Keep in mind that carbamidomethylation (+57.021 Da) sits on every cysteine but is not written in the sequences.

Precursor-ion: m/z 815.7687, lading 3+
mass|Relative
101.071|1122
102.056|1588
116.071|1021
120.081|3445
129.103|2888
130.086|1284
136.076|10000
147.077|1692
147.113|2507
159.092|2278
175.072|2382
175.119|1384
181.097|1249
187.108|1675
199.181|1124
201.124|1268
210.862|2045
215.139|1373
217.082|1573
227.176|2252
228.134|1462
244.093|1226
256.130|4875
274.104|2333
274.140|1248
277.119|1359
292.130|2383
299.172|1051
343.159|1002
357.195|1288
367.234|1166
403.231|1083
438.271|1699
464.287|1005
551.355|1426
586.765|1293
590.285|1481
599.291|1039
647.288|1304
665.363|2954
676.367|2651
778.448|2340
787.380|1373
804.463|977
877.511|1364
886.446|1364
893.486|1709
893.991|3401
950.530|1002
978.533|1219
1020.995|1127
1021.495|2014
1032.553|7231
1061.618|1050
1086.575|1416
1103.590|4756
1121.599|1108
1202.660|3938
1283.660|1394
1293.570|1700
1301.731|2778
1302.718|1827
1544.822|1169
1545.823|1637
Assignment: SSVSEGIGALGWVVAPMKPDAFVK (99%)
Modified residues: none; Molecular formula: C112H177N27O32S; Calculated mass: 2444.2774 Da; Precursor error: +2.8 ppm; Explained intensity: 52%; Source protein: Adenylyl cyclase-associated protein 1-like isoform X1 (LOC116295482, A0A6P8HUW0); Order not fixed by the main ion series: S4-E5, G6-I7, G8-L10, G11-W12, P16-M17, P19-D20, A21-V23
Assignments: 1032.553: y9; 256.130: b3-H2O; 1103.590: y10; 1202.660: y11; 120.081: immonium F; 893.991: y17²⁺ M+1; 129.103: y1-H2O; 1301.731: y12; 676.367: y6; 147.113: y1; 175.072: b2; 274.104: internal SEG; 159.092: immonium W; 893.486: y17²⁺; 147.077: a2; 1545.823: y14 M+1; 102.056: immonium E; 228.134: internal GIG; 1086.575: y21²⁺; 357.195: internal LGW; 130.086: y1-NH3; 274.140: b3; 978.533: y19²⁺; 1544.822: y14; 367.234: internal VVAP; 299.172: internal GIGA; 464.287: y4; 343.159: b4-H2O; 804.463: y7

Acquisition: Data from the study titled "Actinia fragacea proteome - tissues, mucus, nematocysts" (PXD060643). Organism(s): Actinia fragacea. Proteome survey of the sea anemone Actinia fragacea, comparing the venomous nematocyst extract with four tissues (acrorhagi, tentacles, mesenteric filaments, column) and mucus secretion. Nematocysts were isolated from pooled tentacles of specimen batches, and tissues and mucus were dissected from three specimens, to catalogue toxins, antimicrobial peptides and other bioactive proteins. Sample details: extract: SDT buffer protein extract, trypsin digest. Proteins were cut into peptides with trypsin. Note that the data were acquired on Q Exactive HF with HCD fragmentation.